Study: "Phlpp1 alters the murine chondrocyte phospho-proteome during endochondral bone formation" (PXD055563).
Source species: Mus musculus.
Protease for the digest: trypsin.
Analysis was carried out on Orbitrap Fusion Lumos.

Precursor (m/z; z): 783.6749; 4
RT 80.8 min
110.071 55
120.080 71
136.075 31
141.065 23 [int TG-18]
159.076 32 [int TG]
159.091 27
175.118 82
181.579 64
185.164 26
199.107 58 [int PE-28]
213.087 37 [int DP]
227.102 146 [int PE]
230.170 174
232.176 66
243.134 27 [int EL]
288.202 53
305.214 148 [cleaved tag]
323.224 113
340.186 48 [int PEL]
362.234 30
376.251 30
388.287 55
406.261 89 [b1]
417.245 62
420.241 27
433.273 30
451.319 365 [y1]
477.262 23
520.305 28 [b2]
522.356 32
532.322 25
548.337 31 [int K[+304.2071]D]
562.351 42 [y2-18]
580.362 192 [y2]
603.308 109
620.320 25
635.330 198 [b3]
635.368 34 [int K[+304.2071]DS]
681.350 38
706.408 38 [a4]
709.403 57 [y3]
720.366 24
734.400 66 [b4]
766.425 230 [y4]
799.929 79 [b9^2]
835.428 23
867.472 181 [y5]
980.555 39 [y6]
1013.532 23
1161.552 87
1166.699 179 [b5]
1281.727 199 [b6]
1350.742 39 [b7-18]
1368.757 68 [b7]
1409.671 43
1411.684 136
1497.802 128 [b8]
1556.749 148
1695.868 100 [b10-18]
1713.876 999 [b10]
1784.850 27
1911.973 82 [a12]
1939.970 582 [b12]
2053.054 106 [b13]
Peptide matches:
- [+304.2071]-TNDVK[+304.2071]DSETDPELVITGEEK[+304.2071]: almost certain, 99%
Modified residues: a TMTpro tag on the N-terminus, a TMTpro tag on K5 and a TMTpro tag on K20
Calculated monoisotopic mass: 3130.6703 Da
Error: +0.1 ppm
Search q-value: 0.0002
Protein match: Transport and Golgi organization protein 1 homolog (Mia3, Q8BI84)
Location: 435-454
Organism: Mus musculus
Order not fixed by the main ion series: P11-E12